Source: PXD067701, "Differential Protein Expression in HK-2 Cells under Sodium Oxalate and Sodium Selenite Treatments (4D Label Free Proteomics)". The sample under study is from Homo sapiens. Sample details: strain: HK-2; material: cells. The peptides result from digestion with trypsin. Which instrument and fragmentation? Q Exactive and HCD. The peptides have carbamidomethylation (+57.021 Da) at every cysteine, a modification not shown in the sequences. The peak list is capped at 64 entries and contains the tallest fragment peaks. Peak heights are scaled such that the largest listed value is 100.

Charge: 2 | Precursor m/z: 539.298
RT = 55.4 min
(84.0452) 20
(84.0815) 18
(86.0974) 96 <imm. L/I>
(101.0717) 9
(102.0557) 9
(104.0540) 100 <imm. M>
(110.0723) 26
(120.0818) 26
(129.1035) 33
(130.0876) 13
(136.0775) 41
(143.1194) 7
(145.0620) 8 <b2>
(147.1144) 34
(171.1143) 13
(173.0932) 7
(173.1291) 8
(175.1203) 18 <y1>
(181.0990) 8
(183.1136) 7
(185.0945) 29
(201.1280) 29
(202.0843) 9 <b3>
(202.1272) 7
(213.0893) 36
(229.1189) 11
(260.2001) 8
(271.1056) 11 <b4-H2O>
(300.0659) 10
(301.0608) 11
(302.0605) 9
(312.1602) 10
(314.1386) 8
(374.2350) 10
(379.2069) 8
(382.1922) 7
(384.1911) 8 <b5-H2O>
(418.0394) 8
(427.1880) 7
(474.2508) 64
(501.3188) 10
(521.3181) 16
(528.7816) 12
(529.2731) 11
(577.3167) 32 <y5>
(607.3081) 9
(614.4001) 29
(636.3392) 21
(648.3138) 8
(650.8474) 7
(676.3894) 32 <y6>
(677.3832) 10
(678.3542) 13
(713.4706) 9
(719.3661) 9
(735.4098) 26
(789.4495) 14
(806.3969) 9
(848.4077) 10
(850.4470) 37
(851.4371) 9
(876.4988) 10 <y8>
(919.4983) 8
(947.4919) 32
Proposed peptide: SGGSLVSMLAR (strong)
Modifications: none; Molecular formula: C44H80N14O15S; Calculated mass: 1076.5648 Da; Intensity explained: 27%; Bond coverage: 5 of 10; Species: Homo sapiens; Measured neutral mass: 1076.581 Da